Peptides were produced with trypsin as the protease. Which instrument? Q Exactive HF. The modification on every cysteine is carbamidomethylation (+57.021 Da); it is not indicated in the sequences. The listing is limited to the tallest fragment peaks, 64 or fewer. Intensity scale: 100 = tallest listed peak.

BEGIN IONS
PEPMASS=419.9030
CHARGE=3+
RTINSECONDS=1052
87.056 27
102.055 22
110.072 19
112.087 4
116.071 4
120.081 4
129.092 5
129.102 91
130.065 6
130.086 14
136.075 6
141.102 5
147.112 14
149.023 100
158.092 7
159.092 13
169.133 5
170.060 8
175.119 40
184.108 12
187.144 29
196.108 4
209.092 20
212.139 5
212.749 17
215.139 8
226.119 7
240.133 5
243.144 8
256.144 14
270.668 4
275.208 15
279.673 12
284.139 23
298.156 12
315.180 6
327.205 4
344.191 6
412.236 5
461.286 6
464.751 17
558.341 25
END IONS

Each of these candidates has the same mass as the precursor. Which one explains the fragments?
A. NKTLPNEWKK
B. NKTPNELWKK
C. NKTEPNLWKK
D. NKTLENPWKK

Chosen: D (NKTLENPWKK). b and y ions with a match: 5 for A, 5 for B, 5 for C and 7 for D.

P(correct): 0.99
Peak assignments:
m/z 87.056: a1
m/z 102.055: immonium E
m/z 129.102: y1-H2O
m/z 130.086: y1-NH3
m/z 147.112: y1
m/z 159.092: immonium W
m/z 226.119: b2-NH3
m/z 243.144: b2
m/z 275.208: y2
m/z 279.673: y4 2+
m/z 344.191: b3
m/z 412.236: internal PWK
m/z 461.286: y3
m/z 558.341: y4